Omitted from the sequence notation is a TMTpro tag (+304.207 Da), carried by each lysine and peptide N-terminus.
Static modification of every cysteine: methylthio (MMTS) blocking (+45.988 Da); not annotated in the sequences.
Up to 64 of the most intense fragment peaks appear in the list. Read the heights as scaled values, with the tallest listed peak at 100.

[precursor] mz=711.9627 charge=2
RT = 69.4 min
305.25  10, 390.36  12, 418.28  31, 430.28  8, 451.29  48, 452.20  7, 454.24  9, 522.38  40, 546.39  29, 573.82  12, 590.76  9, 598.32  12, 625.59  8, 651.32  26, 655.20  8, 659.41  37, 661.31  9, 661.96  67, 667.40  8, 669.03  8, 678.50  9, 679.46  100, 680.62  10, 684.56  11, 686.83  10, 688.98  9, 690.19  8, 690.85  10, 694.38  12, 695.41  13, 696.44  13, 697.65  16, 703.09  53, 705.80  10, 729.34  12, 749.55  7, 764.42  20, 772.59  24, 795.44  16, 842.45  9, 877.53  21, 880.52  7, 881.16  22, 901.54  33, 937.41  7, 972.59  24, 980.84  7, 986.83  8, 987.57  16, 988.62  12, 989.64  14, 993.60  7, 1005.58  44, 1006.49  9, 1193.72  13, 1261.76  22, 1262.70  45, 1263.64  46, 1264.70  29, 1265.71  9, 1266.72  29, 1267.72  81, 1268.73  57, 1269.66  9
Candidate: IQLLEAK (confidence 0.99)
Chemical formula: C53[13C]14H117N11[15N]4O17; Monoisotopic mass: 1421.9103 Da; Mass error: +0.4 ppm; Intensity explained: 35%; Bonds covered: 6 of 6; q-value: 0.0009; Taxon: Homo sapiens; Order taken from the database: none
Peak assignments:
a1	390.36
b1	418.28
y1	451.29
y1 iso1	452.20
y2	522.38
b2	546.39
y3	651.32
b3	659.41
parent-H2O 2+	703.09
y4	764.42
b4	772.59
y5	877.53
b5	901.54
b6	972.59
y6-H2O	987.57
y6	1005.58
y6 iso1	1006.49

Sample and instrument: Sample source (organism): Homo sapiens. The study used BioID proximity labelling to identify proteins near the receptor tyrosine kinase ALK in neuroblastoma cells. Cells expressing inducible ALK-BirA* fusions were stimulated with ALKAL ligands with or without the ALK inhibitor lorlatinib. Biotinylated proteins were pulled down and quantified by TMT multiplexing. Conditions of this sample: strain: neuroblastoma cell line expressing inducible ALK-BirA*; material: cells; extract: streptavidin pull-down of biotinylated proteins. The peptides result from digestion with trypsin. Precursors were fragmented using CID; instrument: Orbitrap Fusion Lumos. Fragment tolerance: 0.5 m/z.